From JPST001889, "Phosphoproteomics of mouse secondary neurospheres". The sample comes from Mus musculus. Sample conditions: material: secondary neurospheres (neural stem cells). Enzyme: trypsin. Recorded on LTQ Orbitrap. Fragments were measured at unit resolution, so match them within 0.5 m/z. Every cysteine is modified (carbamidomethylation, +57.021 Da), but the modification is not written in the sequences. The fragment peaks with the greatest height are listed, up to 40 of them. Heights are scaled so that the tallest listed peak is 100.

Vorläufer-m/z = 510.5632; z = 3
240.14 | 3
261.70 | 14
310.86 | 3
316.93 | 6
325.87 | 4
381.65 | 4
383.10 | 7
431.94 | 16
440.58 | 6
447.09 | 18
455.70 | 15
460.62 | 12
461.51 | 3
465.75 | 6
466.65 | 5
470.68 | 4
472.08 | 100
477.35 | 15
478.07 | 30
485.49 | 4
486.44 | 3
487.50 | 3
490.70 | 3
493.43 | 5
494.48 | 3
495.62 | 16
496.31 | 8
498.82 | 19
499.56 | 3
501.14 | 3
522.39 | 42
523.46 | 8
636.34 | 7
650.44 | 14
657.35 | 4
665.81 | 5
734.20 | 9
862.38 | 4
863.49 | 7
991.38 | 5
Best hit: QAS[Phospho]RDLEQPSYR
Confidence in the match: 0.90
Modified residues: phosphorylation on S3 | Precursor mass error: +0.4 ppm | Matched intensity: 38% | Cleavages seen: 4 of 11 | Protein: Tight junction protein 1 (Tjp1, P39447) | Position in protein: 1049-1060 | Taxon: Mus musculus | Observed mass: 1528.668 Da | Residues the ladder does not order: Q1-A2, S3-D5, L6-E7, P9-R12
Fragment assignments:
240.14 | 3 unknown
261.70 | 14 y4 2+
310.86 | 3 unknown
316.93 | 6 unknown
325.87 | 4 y5 2+
381.65 | 4 unknown
383.10 | 7 unknown
431.94 | 16 b7-H2O 2+
440.58 | 6 unknown
447.09 | 18 y7 2+
455.70 | 15 b8-H3PO4 2+
460.62 | 12 unknown
461.51 | 3 unknown
465.75 | 6 unknown
466.65 | 5 unknown
470.68 | 4 unknown
472.08 | 100 unknown
477.35 | 15 unknown
478.07 | 30 precursor-H3PO4 3+
485.49 | 4 unknown
486.44 | 3 unknown
487.50 | 3 unknown
490.70 | 3 unknown
493.43 | 5 unknown
494.48 | 3 unknown
495.62 | 16 unknown
496.31 | 8 unknown
498.82 | 19 unknown
499.56 | 3 unknown
501.14 | 3 unknown
522.39 | 42 y4
523.46 | 8 y4 M+1
636.34 | 7 unknown
650.44 | 14 y5
657.35 | 4 unknown
665.81 | 5 y10 2+
734.20 | 9 unknown
862.38 | 4 b7-H2O
863.49 | 7 unknown
991.38 | 5 unknown